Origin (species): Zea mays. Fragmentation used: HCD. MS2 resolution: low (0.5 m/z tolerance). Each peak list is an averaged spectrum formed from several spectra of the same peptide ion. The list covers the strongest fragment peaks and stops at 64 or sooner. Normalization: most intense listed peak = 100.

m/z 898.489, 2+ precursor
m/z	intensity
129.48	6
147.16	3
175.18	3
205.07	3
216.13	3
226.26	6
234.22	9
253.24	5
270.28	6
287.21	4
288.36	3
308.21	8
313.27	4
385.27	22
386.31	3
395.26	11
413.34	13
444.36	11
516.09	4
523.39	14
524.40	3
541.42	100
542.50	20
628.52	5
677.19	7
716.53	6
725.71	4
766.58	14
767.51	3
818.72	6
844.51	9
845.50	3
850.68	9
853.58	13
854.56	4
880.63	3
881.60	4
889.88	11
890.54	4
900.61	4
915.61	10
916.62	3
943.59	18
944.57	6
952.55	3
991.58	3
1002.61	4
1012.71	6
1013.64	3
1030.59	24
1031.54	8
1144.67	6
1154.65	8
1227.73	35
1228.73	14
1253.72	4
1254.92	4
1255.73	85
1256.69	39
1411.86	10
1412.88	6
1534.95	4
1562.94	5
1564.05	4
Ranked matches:
1. IRDPSFQVSPQPPLSK [firm]
PTMs: none | Theoretical neutral mass: 1794.9628 Da | Backbone bonds with an ion: 11 of 15
Fragment matches: 147.16 -> y1, 216.13 -> y2-H2O, 234.22 -> y2, 253.24 -> b2-NH3, 270.28 -> b2, 385.27 -> b3, 386.31 -> b3 isotope, 444.36 -> y4, 523.39 -> y5-H2O, 541.42 -> y5, 542.50 -> y5 isotope, 716.53 -> b6, 766.58 -> y7, 767.51 -> y7 isotope, 844.51 -> b7, 845.50 -> b7 isotope, 853.58 -> y8, 854.56 -> y8 isotope, 889.88 -> prec-H2O^2, 915.61 -> a8, 943.59 -> b8, 944.57 -> b8 isotope, 952.55 -> y9, 1002.61 -> a9, 1012.71 -> b9-H2O, 1030.59 -> b9, 1031.54 -> b9 isotope, 1227.73 -> y11, 1228.73 -> y11 isotope, 1255.73 -> b11, 1256.69 -> b11 isotope, 1411.86 -> y13, 1412.88 -> y13 isotope, 1534.95 -> a14, 1562.94 -> b14, 1564.05 -> b14 isotope